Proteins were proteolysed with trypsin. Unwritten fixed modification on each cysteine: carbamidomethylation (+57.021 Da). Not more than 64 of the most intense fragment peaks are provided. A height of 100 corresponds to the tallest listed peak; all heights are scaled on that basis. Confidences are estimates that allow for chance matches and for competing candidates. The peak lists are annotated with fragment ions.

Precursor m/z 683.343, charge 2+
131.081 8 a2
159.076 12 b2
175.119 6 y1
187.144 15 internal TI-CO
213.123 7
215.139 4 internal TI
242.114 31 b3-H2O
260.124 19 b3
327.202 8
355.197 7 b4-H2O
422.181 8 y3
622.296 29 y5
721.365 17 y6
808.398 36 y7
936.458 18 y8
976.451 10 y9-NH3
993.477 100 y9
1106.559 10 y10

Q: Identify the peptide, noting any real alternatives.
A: SATIGQSVSISCR
How sure: secure